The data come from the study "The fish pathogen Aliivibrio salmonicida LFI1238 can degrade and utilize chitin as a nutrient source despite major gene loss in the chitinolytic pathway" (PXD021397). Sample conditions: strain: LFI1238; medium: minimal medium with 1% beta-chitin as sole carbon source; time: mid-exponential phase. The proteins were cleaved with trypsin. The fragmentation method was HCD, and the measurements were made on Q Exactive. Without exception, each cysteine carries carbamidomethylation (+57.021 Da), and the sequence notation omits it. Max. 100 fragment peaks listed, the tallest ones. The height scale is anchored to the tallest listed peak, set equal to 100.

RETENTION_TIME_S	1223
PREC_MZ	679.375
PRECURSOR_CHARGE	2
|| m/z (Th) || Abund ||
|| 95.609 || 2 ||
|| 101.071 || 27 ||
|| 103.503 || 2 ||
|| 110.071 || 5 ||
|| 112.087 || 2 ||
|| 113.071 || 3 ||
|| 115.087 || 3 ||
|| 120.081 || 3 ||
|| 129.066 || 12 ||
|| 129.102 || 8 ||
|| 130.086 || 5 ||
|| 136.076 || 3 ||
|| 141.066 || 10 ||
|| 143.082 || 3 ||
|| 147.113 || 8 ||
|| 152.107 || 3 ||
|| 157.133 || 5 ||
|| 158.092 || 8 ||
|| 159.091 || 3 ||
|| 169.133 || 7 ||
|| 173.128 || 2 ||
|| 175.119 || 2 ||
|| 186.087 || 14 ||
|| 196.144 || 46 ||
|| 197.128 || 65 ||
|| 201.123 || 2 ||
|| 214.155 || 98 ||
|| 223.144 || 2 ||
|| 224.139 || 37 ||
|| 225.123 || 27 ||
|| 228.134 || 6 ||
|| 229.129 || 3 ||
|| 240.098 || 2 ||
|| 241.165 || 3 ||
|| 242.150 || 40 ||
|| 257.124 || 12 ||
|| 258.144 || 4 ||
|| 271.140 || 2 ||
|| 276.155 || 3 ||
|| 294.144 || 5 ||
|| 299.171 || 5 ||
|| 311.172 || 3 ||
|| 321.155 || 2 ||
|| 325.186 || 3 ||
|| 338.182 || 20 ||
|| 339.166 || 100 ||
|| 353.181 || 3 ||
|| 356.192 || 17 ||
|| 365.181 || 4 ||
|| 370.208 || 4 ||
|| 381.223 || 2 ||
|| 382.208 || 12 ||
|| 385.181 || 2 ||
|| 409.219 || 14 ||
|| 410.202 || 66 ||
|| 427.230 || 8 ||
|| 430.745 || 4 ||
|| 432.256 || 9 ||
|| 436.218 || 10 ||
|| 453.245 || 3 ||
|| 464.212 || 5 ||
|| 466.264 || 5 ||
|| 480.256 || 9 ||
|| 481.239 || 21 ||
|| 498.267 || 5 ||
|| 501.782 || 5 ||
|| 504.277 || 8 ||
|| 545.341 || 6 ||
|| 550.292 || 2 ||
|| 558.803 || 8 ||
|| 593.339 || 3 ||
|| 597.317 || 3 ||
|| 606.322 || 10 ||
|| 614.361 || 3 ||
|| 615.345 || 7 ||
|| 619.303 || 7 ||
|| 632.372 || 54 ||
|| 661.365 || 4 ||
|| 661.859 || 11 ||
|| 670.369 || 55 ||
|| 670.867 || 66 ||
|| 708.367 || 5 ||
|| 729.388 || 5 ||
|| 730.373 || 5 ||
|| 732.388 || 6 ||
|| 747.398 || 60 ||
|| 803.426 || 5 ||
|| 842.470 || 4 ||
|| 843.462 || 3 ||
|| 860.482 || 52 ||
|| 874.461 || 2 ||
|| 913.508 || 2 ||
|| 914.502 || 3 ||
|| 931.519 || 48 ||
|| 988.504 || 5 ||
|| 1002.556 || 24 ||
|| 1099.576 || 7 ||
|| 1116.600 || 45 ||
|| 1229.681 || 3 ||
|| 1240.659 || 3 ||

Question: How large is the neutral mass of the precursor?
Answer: With 1.00728 as the proton mass, (m/z − 1.00728) × 2 = 1356.735 Da.

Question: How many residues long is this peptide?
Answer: A total of 12 residues.

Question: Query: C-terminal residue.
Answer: It is lysine (K).

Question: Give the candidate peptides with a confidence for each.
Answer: QLNAAIDSLREK, 0.99

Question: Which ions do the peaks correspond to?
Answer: {"101.071": "a1", "112.087": "imm. R-NH3", "115.087": "int(AA-CO)", "129.102": "y1-H2O", "130.086": "y1-NH3", "143.082": "int(AA)", "147.113": "y1", "158.092": "int(NA-CO)", "173.128": "int(SL-CO)", "186.087": "int(NA)", "201.123": "int(SL)", "214.155": "a2", "224.139": "b2-H2O", "225.123": "b2-NH3", "228.134": "int(LN)", "242.150": "b2", "257.124": "int(NAA)", "258.144": "y2-H2O", "276.155": "y2", "299.171": "int(LNA)", "338.182": "b3-H2O", "339.166": "b3-NH3", "356.192": "b3", "370.208": "int(LNAA)", "409.219": "b4-H2O", "410.202": "b4-NH3", "427.230": "b4", "430.745": "y7^2", "432.256": "y3", "466.264": "y8^2", "480.256": "b5-H2O", "481.239": "b5-NH3", "498.267": "b5", "501.782": "y9^2", "545.341": "y4", "550.292": "y10-NH3^2", "558.803": "y10^2", "593.339": "b6-H2O", "597.317": "b11-H2O^2", "606.322": "b11^2", "614.361": "y5-H2O", "615.345": "y11^2", "632.372": "y5", "670.369": "p-H2O^2", "670.867": "p-NH3^2", "708.367": "b7-H2O", "729.388": "y6-H2O", "730.373": "y6-NH3", "747.398": "y6", "842.470": "y7-H2O", "843.462": "y7-NH3", "860.482": "y7", "913.508": "y8-H2O", "931.519": "y8", "1002.556": "y9", "1099.576": "y10-NH3", "1116.600": "y10", "1229.681": "y11"}

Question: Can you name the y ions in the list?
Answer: y1, y2, y3, y4, y5, y6, y7, y8, y9, y10 and y11.

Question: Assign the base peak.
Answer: m/z 339.166 = b3-NH3; the first 3 residues (QLN), charge 1+ after loss of ammonia.

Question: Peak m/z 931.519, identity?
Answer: That peak, m/z 931.519, is y8: the last 8 residues (AIDSLREK), charge 1+.

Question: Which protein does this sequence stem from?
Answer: Arginine/ornithine periplasmic binding protein-dependent transporter (aotJ, B6EH61), residues 229 to 240.